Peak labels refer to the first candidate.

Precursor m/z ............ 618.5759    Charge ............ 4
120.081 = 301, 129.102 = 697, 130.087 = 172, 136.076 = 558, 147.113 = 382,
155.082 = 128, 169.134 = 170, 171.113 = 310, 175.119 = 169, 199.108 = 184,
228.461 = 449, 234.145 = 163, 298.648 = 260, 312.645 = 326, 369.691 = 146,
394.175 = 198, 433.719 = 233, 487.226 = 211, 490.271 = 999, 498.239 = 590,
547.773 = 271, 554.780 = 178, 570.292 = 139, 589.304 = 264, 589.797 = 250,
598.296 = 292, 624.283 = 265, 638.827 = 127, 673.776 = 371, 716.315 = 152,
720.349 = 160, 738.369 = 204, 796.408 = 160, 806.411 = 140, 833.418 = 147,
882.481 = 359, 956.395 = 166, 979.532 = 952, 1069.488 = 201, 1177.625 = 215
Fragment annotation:
y1+	147.113
y9+	882.481
y10+	979.532
y10++	490.271
y12+	1177.625
b10++	547.773
y1-H2O+	129.102
y1-NH3+	130.087
b12-H2O++	638.827
b14-NH3++	738.369
a2+	169.134
Best hit: VPGMRQPAQELSPTPGGTAHQALK [0.60]; or something unlisted [0.40]
Neutral mass: 2470.274 Da

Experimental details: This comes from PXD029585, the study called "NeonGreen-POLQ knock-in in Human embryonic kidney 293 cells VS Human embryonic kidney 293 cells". The sample material stems from Homo sapiens. The sample: strain: HEK-293T; material: nuclear extract; extract: mNeonGreen-Trap immunoprecipitation. Proteolytic enzyme: trypsin. These are HCD spectra acquired on Orbitrap Exploris 480.